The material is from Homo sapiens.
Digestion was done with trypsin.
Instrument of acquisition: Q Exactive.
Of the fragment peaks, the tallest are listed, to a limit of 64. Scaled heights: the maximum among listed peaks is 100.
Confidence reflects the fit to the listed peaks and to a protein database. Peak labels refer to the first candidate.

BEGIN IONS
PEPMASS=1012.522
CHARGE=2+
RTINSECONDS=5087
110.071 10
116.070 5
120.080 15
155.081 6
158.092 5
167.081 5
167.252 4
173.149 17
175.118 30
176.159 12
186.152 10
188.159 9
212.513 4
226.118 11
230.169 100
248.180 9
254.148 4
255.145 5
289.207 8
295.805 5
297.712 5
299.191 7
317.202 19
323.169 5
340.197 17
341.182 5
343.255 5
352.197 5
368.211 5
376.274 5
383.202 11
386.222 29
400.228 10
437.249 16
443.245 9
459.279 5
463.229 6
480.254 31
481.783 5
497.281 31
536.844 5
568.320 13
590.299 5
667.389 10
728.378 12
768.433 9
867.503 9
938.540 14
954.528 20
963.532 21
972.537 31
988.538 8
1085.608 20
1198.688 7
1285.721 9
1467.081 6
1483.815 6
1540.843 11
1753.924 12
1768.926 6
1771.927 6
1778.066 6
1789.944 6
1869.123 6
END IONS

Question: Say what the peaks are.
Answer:
175.118  y1
400.228  y4
497.281  y5
568.320  y6
667.389  y7
768.433  y8
867.503  y9
938.540  y10
1085.608  y11
1198.688  y12
1285.721  y13
1483.815  y15
1540.843  y16
317.202  b1
158.092  y1-NH3
383.202  y4-NH3
480.254  y5-NH3
386.222  b2-H3PO4
443.245  b3-H3PO4
728.378  b6-H3PO4
289.207  a1
963.532  precursor-H3PO4²⁺
155.081  internal GP
226.118  internal PGA
323.169  internal APPG
120.080  immonium F
230.169  whole tag

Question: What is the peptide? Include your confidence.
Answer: [+229.1629]-SS[+79.9663]GPTSLFAVTVAPPGAR
ID confidence: very likely
Could also be: [+229.1629]-S[+79.9663]SGPTSLFAVTVAPPGAR (long shot)

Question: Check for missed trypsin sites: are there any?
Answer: Zero missed sites.

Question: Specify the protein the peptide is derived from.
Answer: Heterogeneous nuclear ribonucleoprotein U (HNRNPU, Q00839), residues 187 to 204.

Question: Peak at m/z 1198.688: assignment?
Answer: m/z: 1198.688 | Ion: y12 | Description: the last 12 residues (LFAVTVAPPGAR), charge 1+

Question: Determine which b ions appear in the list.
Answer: b1.